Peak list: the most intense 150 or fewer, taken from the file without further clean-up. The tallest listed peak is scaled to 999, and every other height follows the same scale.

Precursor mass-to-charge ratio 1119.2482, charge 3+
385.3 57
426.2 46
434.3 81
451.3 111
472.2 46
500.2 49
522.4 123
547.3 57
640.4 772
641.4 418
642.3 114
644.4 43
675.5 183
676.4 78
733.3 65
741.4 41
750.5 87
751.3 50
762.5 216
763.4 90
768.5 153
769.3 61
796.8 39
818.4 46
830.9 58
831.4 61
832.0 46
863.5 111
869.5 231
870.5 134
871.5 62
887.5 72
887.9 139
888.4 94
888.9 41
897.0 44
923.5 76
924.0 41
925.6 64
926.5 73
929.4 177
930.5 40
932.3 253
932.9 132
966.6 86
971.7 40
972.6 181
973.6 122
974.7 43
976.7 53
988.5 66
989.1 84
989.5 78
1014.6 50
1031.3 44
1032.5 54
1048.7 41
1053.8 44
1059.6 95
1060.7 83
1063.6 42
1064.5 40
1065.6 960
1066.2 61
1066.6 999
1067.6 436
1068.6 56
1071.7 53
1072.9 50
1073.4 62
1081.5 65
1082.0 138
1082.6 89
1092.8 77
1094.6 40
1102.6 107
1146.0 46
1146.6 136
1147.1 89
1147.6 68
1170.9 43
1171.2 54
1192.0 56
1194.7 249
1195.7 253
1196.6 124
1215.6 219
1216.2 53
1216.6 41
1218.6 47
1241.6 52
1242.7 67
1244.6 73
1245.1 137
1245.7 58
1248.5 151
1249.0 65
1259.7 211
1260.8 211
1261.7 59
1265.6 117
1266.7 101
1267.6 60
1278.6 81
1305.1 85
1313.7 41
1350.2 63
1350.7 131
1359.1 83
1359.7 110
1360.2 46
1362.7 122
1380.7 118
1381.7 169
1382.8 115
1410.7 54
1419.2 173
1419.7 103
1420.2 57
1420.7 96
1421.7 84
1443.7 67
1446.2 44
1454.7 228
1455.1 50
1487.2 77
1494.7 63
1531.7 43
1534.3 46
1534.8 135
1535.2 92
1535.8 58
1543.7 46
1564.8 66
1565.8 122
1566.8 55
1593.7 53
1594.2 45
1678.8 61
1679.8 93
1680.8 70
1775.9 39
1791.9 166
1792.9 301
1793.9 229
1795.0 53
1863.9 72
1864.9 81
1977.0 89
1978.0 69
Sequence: [+304.2071]-EIQSPLSSIC[+57.0215]DGSIALDAEPVTQPASLPR
ID confidence: high, 99%
Elemental formula: C138[13C]7H240N36[15N]2O50S | Theoretical neutral mass: 3354.7302 Da | Precursor error: -2.2 ppm | Intensity explained: 39% | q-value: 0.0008 | Source protein: WD repeat and coiled-coil-containing protein (WDCP, Q9H6R7) | Protein's organism: Homo sapiens | Precursor neutral mass: 3354.723 Da | Order taken from the database: P5-L6, G12-S13, P20-V21, P24-A25, L27-R29
Ion assignments: y3 at 385.3; b1 at 434.3; y4 at 472.2; b2 at 547.3; y6 at 640.4; y6 iso1 at 641.4; b3 at 675.5; b3 iso1 at 676.4; y7-H2O at 750.5; y7-H2O iso1 at 751.3; b4 at 762.5; b4 iso1 at 763.4; y7 at 768.5; y7 iso1 at 769.3; y8 at 869.5; y8 iso1 at 870.5; b15²⁺ at 932.3; b6 at 972.6; b6 iso1 at 973.6; b16²⁺ at 988.5; b7 at 1059.6; y10 at 1065.6; b18²⁺ at 1082.0; b19²⁺ at 1146.0; b8 at 1146.6; y11 at 1194.7; b9-NH3 at 1242.7; b9 at 1259.7; b9 iso1 at 1260.8; y12 at 1265.6; y12 iso1 at 1266.7; y13-H2O at 1362.7; y13 at 1380.7; b10 at 1419.7; b11 at 1534.8; y15 at 1564.8; b13 at 1678.8; b14 at 1791.9

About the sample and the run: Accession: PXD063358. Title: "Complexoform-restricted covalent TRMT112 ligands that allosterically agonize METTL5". Sample: Homo sapiens. Ramos cells treated with competitors (50 µM, 3 h) then alkyne probes (10 µM, 1 h); lysate click-conjugated to biotin-azide, streptavidin-enriched, on-bead trypsin digest, TMT labelled, fractionated; C18 nanoLC, Orbitrap MS3-based TMT quantification. Sample details: strain: Ramos; material: cells; extract: streptavidin enrichment of probe-labelled proteins (protein-directed ABPP); method: TMT multiplex, MS3, Orbitrap; multiplexed conditions: DMSO or competitors FWG-1A, FWG-1B, FWG-2A, FWG-2B (50 µM, 3 h) followed by alkyne probes FWG-3A, FWG-3B, FWG-4A, FWG-4B (10 µM, 1 h); fraction: 06. Proteins were proteolysed with trypsin. MS2 fragmentation method: CID. Fragment masses are of low resolution, good to about 0.5 m/z.